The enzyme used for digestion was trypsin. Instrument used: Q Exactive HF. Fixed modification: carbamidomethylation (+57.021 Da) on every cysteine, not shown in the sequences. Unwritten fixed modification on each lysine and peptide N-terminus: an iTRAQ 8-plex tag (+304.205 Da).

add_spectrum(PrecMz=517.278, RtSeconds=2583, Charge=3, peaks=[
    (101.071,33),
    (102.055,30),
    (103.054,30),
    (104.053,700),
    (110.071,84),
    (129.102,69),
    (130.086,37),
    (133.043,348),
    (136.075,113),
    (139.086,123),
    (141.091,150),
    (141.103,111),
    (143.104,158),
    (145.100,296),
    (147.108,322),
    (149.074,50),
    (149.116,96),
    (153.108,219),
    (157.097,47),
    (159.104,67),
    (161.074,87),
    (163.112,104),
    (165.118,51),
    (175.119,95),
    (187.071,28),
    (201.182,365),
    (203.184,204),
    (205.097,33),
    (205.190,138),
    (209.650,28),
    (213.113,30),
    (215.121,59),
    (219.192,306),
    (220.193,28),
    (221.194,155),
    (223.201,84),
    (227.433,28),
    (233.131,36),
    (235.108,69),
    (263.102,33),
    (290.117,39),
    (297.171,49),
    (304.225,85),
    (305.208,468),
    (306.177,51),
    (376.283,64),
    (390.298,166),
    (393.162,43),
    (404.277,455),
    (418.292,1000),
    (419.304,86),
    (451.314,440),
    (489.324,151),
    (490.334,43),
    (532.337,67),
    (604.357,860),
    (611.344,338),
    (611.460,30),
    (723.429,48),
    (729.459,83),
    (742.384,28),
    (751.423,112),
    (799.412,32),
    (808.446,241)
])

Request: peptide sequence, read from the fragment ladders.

Precursor m/z 517.278 at 3+ works out to 1548.812 Da neutral mass.

The y ladder begins at 19.018 (water plus a proton) and is read from the C-terminus:
y1 451.314: +432.296 = K(+304.21)
y2 611.344: +160.030 = C(+57.02)
y3 742.384: +131.040 = M
y4 799.412: +57.028 = G
The whole peptide (MH+) lies 750.41 above the last y ion, matching a gap, left open

Starting from a proton (1.007), the b series reads from the N-terminus:
b1 418.292: +417.285 = L/I with the terminal +304.21
b ion 604.357: +186.065 = a gap that could be W, or A + D, or E + G
b ion 751.423: +147.066 = F
b ion 808.446: +57.023 = G
Subtract the last b ion from the whole peptide (MH+, less water): 723.36 = a gap, left open

Reading, N- to C-terminus: L<186.065>FGMCK (unresolved stretches are given as masses). L = Leu or Ile.

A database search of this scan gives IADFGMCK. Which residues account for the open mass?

The gap of 186.065 is AD, calculated 186.064.
Its calculated mass is 1548.825 Da, and the precursor gives 1548.812.

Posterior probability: 90%
Alternatives: LADFGMCK	10%
Fragment assignments (best match):
| m/z | ion |
|---|---|
| 418.292 | b1 |
| 604.357 | b3 |
| 104.053 | immonium M |
| 305.208 | cleaved tag |
| 451.314 | y1 |
| 133.043 | immonium C(cam) |
| 611.344 | y2 |
| 808.446 | b5 |
| 390.298 | a1 |
| 751.423 | b4 |
| 306.177 | y2 2+ |
| 723.429 | a4 |
| 799.412 | y4 |
| 742.384 | y3 |